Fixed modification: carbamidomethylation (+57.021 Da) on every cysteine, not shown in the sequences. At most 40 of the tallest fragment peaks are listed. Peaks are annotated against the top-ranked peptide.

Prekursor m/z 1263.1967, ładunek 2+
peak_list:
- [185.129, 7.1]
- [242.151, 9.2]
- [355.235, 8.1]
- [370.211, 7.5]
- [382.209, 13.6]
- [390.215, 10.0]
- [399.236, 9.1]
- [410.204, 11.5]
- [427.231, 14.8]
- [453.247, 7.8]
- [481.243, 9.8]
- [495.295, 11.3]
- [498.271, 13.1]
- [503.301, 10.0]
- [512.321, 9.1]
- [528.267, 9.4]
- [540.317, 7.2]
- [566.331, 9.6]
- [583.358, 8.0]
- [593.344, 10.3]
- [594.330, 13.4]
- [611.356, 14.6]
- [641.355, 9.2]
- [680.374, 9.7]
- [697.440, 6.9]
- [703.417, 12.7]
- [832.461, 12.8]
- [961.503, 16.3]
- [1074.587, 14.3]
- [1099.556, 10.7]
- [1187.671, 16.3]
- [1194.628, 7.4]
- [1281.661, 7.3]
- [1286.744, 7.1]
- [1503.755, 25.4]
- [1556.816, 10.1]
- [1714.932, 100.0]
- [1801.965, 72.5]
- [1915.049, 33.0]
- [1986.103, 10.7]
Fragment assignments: b2 = 185.129 | b3 = 242.151 | int(GLAL) = 355.235 | b4 = 370.211 | y3 = 390.215 | a5 = 399.236 | b5-NH3 = 410.204 | b5 = 427.231 | y4 = 503.301 | a6 = 512.321 | int(PTTEV) = 528.267 | b6 = 540.317 | a7 = 583.358 | b7-H2O = 593.344 | b7-NH3 = 594.330 | b7 = 611.356 | int(PTTEVL) = 641.355 | y6 = 703.417 | y7 = 832.461 | y8 = 961.503 | y9 = 1074.587 | y10 = 1187.671 | y11 = 1286.744 | y15 = 1714.932 | y16 = 1801.965 | y17 = 1915.049 | y18 = 1986.103
Sequences that fit: {"IAGQGLALSPTTEVLLEESILGWK": "firm"}
Mods: none | Calculated monoisotopic mass: 2524.3789 Da | Backbone bonds with an ion: 16 of 23 | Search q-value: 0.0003 | Protein match: Carbamoyl phosphate synthase large chain (carB, A0ABY3ZFN0) | Location: 197-220 | Order not fixed by the main ion series: I1-A2, P10-E13, S19-I20, G22-K24

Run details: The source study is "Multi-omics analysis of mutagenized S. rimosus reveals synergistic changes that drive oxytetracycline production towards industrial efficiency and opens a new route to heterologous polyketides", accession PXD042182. The sample is from Streptomyces rimosus subsp. rimosus. Experimental condition: material: cells. Protease used: trypsin. Source instrument: Q Exactive HF. Fragment peaks have been charge-reduced to 1+ wherever their charge could be determined.